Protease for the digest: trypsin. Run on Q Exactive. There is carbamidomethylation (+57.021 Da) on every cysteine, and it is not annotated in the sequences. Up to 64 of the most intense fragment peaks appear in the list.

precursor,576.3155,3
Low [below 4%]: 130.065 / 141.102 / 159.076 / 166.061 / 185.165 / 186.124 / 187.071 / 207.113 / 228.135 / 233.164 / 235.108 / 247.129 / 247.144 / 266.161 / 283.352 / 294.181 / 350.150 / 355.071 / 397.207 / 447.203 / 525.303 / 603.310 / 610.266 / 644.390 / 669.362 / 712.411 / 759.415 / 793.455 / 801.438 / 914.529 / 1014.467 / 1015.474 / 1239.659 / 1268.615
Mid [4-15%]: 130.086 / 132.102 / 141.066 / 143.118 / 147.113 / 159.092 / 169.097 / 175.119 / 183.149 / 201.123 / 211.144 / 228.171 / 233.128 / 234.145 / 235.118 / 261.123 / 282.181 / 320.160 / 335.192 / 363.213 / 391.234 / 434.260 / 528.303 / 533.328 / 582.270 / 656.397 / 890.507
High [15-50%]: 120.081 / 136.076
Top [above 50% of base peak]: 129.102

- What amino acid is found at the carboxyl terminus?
  Leucine or isoleucine, i.e. L/I.

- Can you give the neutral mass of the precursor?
  1725.925 Da. Working: subtract the proton mass 1.00728 from the m/z, then multiply by 3.

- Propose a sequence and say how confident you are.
  - VKYPYWPHKPIADL - very strong

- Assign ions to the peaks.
  - 132.102: y1
- 136.076: imm. Y
- 159.092: imm. W
- 211.144: b2-NH3
- 228.171: b2
- 247.129: y2
- 391.234: b3
- 528.303: y5
- 656.397: y6
- 793.455: y7
- 890.507: y8
- 1239.659: y10